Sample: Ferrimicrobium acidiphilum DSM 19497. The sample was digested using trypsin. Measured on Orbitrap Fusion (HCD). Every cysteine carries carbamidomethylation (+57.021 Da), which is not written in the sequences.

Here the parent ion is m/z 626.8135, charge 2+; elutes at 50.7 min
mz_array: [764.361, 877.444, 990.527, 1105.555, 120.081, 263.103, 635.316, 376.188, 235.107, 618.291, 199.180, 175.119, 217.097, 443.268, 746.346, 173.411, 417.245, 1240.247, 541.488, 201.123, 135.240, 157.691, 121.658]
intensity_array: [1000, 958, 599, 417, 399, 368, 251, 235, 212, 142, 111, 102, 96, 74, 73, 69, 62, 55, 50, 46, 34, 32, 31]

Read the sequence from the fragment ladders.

The neutral mass is 1251.612 Da for the 2+ precursor at m/z 626.8135.

y ladder, starting at 19.018 for water plus a proton, read from the C-terminus:
y1 175.119: +156.101 = R
y3 417.245: +242.126 = perhaps E + L/I, or K + N (order unknown)
y? 635.316: +218.071 = perhaps A + M(+15.99), or M + S (order unknown)
y? 764.361: +129.045 = E
y? 877.444: +113.083 = L/I
y? 990.527: +113.083 = L/I
y? 1105.555: +115.028 = D
Delta (MH+ - last y): 147.06 = F

b ladder from the N-terminus, baseline proton = 1.007:
b2 263.103: +262.096 = perhaps D + F, or M + M (order unknown)
b3 376.188: +113.085 = L/I

What the steps support is FDLLE{218.071}{242.126}R; they leave the rest open. I and L are not distinguished.

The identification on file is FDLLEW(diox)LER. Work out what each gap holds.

W(diox) weighs 218.069, for the gap of 218.071.
LE weighs 242.127, for the gap of 242.126.
Total: 1251.614 Da calculated, 1251.612 Da from the precursor.

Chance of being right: 0.90
Annotation: imm. F at 120.081, y1 at 175.119, a2 at 235.107, b2 at 263.103, b3 at 376.188, y3 at 417.245, y4 at 635.316, y5-H2O at 746.346, y5 at 764.361, y6 at 877.444, y7 at 990.527, y8 at 1105.555